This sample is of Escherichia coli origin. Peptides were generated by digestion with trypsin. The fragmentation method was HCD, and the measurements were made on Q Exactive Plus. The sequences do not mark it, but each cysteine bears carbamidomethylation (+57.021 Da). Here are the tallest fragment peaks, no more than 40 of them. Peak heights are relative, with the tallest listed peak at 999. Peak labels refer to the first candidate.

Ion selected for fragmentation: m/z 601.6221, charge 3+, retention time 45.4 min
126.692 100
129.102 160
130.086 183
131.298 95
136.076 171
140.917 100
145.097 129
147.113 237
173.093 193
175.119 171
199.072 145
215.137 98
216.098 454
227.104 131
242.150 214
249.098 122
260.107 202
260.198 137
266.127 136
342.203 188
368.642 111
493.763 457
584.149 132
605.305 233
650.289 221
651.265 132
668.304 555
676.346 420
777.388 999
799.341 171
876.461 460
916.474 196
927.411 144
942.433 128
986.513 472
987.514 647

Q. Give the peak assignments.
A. 129.102 is y1-H2O, 130.086 is y1-NH3, 145.097 is internal AT-CO, 147.113 is y1, 173.093 is internal AT, 249.098 is b2-NH3, 260.107 is internal MQ, 266.127 is b2, 493.763 is y9-H2O 2+, 605.305 is y5, 650.289 is b6-H2O, 651.265 is b6-NH3, 668.304 is b6, 676.346 is y6, 777.388 is y7, 799.341 is b7, 876.461 is y8, 927.411 is b8, 986.513 is y9-H2O

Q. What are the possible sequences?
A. QHATTEMQVTAAQMQK 0.99